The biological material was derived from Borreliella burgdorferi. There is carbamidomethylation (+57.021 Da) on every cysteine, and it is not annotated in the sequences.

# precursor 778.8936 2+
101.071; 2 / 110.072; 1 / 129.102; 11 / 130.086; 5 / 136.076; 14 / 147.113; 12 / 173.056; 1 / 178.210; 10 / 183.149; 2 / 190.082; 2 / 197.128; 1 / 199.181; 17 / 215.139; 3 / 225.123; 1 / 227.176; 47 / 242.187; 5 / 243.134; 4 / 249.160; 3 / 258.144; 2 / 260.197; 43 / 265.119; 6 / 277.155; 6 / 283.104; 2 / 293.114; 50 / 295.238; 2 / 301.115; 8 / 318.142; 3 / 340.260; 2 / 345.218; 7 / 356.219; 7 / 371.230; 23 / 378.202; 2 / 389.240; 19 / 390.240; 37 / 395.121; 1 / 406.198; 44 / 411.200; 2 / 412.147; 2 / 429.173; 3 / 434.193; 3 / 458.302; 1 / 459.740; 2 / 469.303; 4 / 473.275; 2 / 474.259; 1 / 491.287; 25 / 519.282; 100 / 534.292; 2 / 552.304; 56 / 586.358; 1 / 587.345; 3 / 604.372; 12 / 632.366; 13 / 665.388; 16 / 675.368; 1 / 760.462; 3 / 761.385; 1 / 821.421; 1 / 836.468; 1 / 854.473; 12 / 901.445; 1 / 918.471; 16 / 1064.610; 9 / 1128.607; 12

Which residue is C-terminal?
Residue: lysine (K).

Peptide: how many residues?
11 residues.

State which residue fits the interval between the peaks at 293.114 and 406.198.
Delta = 113.084; match: leucine or isoleucine (L/I) (residue mass 113.084).

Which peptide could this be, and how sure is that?
EYIILFM[+15.9949]Y[+79.9663]KLK (98%)

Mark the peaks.
y(1)-H2O 129.102
y(1)-NH3 130.086
immonium Y 136.076
y(1) 147.113
internal II-CO 199.181
internal II 227.176
y(2)-H2O 242.187
internal YI-CO 249.160
y(2) 260.197
a(2) 265.119
internal YI 277.155
b(2) 293.114
internal IIL 340.260
a(3) 378.202
internal YII 390.240
b(3) 406.198
a(4) 491.287
b(4) 519.282
a(5) 604.372
b(5) 632.366

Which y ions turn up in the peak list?
y1 and y2.

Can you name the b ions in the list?
b2, b3, b4 and b5.